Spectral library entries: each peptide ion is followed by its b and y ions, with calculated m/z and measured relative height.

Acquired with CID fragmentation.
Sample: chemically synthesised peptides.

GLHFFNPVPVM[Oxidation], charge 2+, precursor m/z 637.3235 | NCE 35
265.122 3 y2
308.172 1 b3
362.174 85 y3
407.206 1 b7^2
455.240 1 b4
456.740 1 b8^2
461.243 1 y4
505.266 1 b9^2
554.801 1 b10^2
558.296 7 y5
602.309 3 b5
608.813 1 y10^2
672.339 3 y6
716.352 8 b6
813.404 1 b7
819.407 1 y7
912.473 100 b8
966.475 1 y8
1009.525 1 b9
1103.534 1 y9
1108.594 5 b10

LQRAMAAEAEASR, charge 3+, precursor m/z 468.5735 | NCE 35
167.098 1 y3^2
175.119 7 y1
231.619 2 y4^2
235.148 1 b4^2
242.150 4 b2
262.151 25 y2
267.138 15 y5^2
300.668 5 b5^2
331.659 6 y6^2
333.188 69 y3
336.187 7 b6^2
367.177 15 y7^2
371.705 24 b7^2
398.251 17 b3
402.696 5 y8^2
436.226 79 b8^2
462.231 38 y4
469.288 1 b4
471.745 4 b9^2
533.268 100 y5
536.266 28 b10^2
571.785 16 b11^2
581.785 8 y11^2
600.329 12 b5
615.301 5 b12^2
645.815 6 y12^2
662.310 35 y6
671.366 21 b6
733.348 9 y7
742.403 24 b7
804.385 4 y8
871.445 14 b8
935.425 1 y9
942.483 3 b9
1006.462 1 y10
1071.525 1 b10

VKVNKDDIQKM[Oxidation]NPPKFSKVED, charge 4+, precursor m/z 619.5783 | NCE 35
221.145 1 b4^2
228.171 4 b2
263.087 1 y2
267.148 1 b7^3
285.192 1 b5^2
289.145 1 y5^2
317.171 1 y8^3
327.239 2 b3
349.522 1 y9^3
362.156 1 y3
387.536 1 y10^3
390.228 1 b10^3
400.219 2 b7^2
426.727 1 y7^2
436.548 1 y11^3
439.239 1 b11^3
441.282 1 b4
475.253 1 y8^2
479.247 1 y12^3
490.251 1 y4
509.605 2 b13^3
523.779 6 y9^2
541.956 2 b14^3
569.377 5 b5
577.283 9 y5
584.654 3 b15^3
584.838 3 b10^2
597.970 13 y15^3
633.677 1 b16^3
636.312 3 y16^3
654.319 6 y11^2
662.687 3 b17^3
679.010 9 y17^3
684.404 9 b6
715.377 7 b12^2
718.366 16 y12^2
724.351 6 y6
738.409 4 b19^3
750.047 100 y19^3
763.903 3 b13^2
781.423 4 b20^3
782.395 6 y13^2
792.746 4 y20^3
799.431 12 b7
812.430 1 b14^2
838.937 3 y14^2
852.446 1 y7
876.477 1 b15^2
896.451 3 y15^2
912.515 3 b8
949.499 2 y8
953.964 2 y16^2
993.527 3 b17^2
1018.012 1 y17^2
1040.573 1 b9
1046.552 2 y9
1057.575 1 b18^2
1075.033 1 y18^2
1124.568 1 y19^2
1160.595 1 y10
1168.668 1 b10
1171.630 1 b20^2
1307.630 1 y11
1315.704 1 b11
1429.747 1 b12
1563.784 1 y13

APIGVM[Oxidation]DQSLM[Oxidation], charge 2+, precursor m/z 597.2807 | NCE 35
166.053 1 y1
169.097 1 b2
279.137 9 y2
282.181 3 b3
339.203 1 b4
366.169 8 y3
438.271 11 b5
494.228 2 y4
585.307 5 b6
609.255 4 y5
700.333 2 b7
756.290 10 y6
828.392 14 b8
855.359 1 y7
912.380 11 y8
915.424 12 b9
1025.464 1 y9
1028.508 100 b10

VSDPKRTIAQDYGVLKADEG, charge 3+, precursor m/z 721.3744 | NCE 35
205.082 1 y2
260.124 2 y5^2
264.145 1 b5^2
302.135 6 b3
320.109 7 y3
342.195 4 b6^2
366.200 1 y7^2
391.146 6 y4
399.187 3 b4
449.261 4 b8^2
476.243 7 y9^2
484.780 7 b9^2
519.241 25 y5
527.282 8 b5
533.756 4 y10^2
548.809 18 b10^2
597.786 20 y11^2
606.323 67 b11^2
632.325 49 y6
633.304 30 y12^2
683.383 51 b6
687.854 40 b12^2
689.846 21 y13^2
731.393 10 y7
740.370 3 y14^2
765.899 29 b14^2
784.431 7 b7
788.415 77 y8
818.420 11 y15^2
822.441 91 b15^2
882.468 8 y16^2
886.489 38 b16^2
897.515 15 b8
922.007 40 b17^2
930.994 100 y17^2
951.478 53 y9
968.552 13 b9
979.521 37 b18^2
988.508 19 y18^2
1032.024 7 y19^2
1044.042 4 b19^2
1066.505 21 y10
1096.611 6 b10
1194.564 4 y11
1211.638 6 b11
1265.601 7 y12
1374.701 1 b12
1378.685 1 y13
1431.723 1 b13
1479.733 1 y14
1530.791 1 b14
1643.875 1 b15

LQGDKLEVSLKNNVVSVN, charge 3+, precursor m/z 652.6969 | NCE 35
232.129 3 y2
242.150 2 b2
271.650 1 b5^2
299.171 1 b3
319.161 13 y3
328.192 1 b6^2
392.714 1 b7^2
414.198 1 b4
418.230 11 y4
437.243 1 y8^2
442.248 2 b8^2
485.764 2 b9^2
493.785 1 y9^2
517.298 1 y5
537.301 9 y10^2
542.293 2 b5
542.306 2 b10^2
586.835 1 y11^2
631.341 1 y6
651.357 1 y12^2
655.377 1 b6
663.375 1 b12^2
720.396 3 b13^2
745.384 2 y7
769.930 50 b14^2
771.946 2 y14^2
784.420 3 b7
819.465 100 b15^2
829.460 1 y15^2
857.970 15 y16^2
862.981 39 b16^2
873.479 5 y8
883.488 9 b8
912.515 90 b17^2
922.000 1 y17^2
970.520 2 b9
986.563 1 y9
1073.595 1 y10
1083.604 6 b10
1172.663 1 y11
1211.699 1 b11
1325.742 1 b12

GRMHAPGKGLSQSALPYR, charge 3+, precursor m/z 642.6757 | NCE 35
214.130 2 b2
218.121 1 y3^2
241.618 1 b4^2
277.137 2 b5^2
310.182 1 y5^2
325.663 2 b6^2
338.182 1 y2
345.170 6 b3
354.174 6 b7^2
418.221 24 b8^2
435.235 39 y3
446.732 15 b9^2
461.243 2 y8^2
482.229 26 b4
503.274 34 b10^2
517.785 3 y9^2
546.296 1 y10^2
546.790 21 b11^2
548.319 27 y4
553.266 100 b5
610.343 31 y11^2
610.819 31 b12^2
619.356 34 y5
650.319 3 b6
654.336 6 b13^2
687.380 49 y13^2
689.854 18 b14^2
706.388 55 y6
707.341 30 b7
722.899 18 y14^2
746.396 38 b15^2
791.428 8 y15^2
794.922 2 b16^2
834.447 30 y7
835.436 24 b8
856.949 13 y16^2
876.454 16 b17^2
892.457 3 b9
921.479 59 y8
1005.541 4 b10
1034.563 10 y9
1091.584 27 y10
1092.573 15 b11
1219.679 1 y11
1220.632 1 b12
1276.701 2 y12
1373.754 2 y13
1491.785 1 b15

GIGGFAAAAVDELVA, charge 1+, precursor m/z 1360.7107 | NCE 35
432.224 1 b5
503.261 1 b6
546.277 2 y5
574.298 1 b7
645.336 3 b8
645.345 3 y6
716.373 4 b9
716.383 4 y7
787.420 3 y8
815.441 8 b10
858.457 1 y9
929.494 1 y10
930.468 6 b11
1059.510 12 b12
1076.562 1 y11
1133.584 1 y12
1172.595 37 b13
1190.605 3 y13
1271.663 100 b14
1303.689 1 y14

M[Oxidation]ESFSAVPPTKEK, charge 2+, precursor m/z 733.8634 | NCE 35
276.155 2 y2
277.085 5 b2
350.205 1 y6^2
364.117 2 b3
404.250 2 y3
435.258 1 y8^2
505.298 2 y4
511.186 2 b4
552.308 1 y10^2
595.824 6 y11^2
598.218 1 b5
602.351 3 y5
660.346 2 y12^2
660.811 2 b12^2
669.255 14 b6
699.404 100 y6
768.323 12 b7
798.472 9 y7
865.376 1 b8
869.509 6 y8
956.541 13 y9
962.429 1 b9
1063.476 1 b10
1103.609 5 y10
1190.642 5 y11
1191.571 2 b11
1319.684 1 y12
1320.614 3 b12

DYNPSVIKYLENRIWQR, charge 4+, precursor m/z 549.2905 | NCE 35
152.092 1 y2^2
175.119 7 y1
245.132 3 y3^2
253.486 6 y5^3
279.098 89 b2
291.500 1 y6^3
301.674 1 y4^2
303.178 3 y2
334.514 2 y7^3
372.209 4 y8^3
393.140 27 b3
426.563 6 y9^3
436.746 42 y6^2
459.240 3 b8^2
469.261 13 y10^3
489.257 8 y3
490.193 8 b4
501.267 40 y7^2
506.956 28 y11^3
531.607 38 b13^3
539.979 14 y12^3
540.772 100 b9^2
557.809 9 y8^2
568.990 36 y13^3
569.302 36 b14^3
577.225 4 b5
597.314 11 b10^2
631.328 12 b15^3
676.294 8 b6
693.709 19 y16^3
703.389 19 y10^2
758.442 7 y5
759.931 9 y11^2
789.378 5 b7
809.465 7 y12^2
852.981 4 y13^2
853.449 4 b14^2
872.485 2 y6
901.507 3 y14^2
917.473 1 b8
946.489 1 b15^2
958.529 1 y15^2
1001.528 1 y7
1010.518 1 b16^2
1080.536 1 b9
1193.620 1 b10

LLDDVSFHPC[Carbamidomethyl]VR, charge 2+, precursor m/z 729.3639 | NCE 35
227.175 4 b2
274.187 1 y2
342.202 6 b3
408.203 2 y6^2
434.218 7 y3
451.719 10 y7^2
457.229 12 b4
464.232 2 b8^2
501.253 11 y8^2
531.271 100 y4
556.298 15 b5
558.766 29 y9^2
616.280 36 y10^2
642.308 9 b11^2
643.330 5 b6
668.330 55 y5
672.822 13 y11^2
790.398 4 b7
815.398 22 y6
902.430 54 y7
927.457 50 b8
1001.499 9 y8
1024.510 2 b9
1116.526 7 y9
1184.541 3 b10
1231.552 10 y10
1283.609 7 b11

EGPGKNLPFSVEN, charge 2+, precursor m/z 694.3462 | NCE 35
262.103 20 y2
284.124 2 b3
341.146 2 b4
361.172 9 y3
397.214 1 b8^2
448.204 20 y4
469.241 5 b5
470.748 2 b9^2
514.264 8 b10^2
524.277 5 y9^2
563.798 19 b11^2
583.283 5 b6
595.272 8 y5
601.314 75 y11^2
628.320 100 b12^2
629.825 8 y12^2
692.325 1 y6
696.367 6 b7
793.420 6 b8
805.409 10 y7
919.452 8 y8
940.489 31 b9
1027.521 18 b10
1047.547 4 y9
1104.568 2 y10
1126.589 56 b11
1201.621 1 y11
1255.632 4 b12
1258.643 1 y12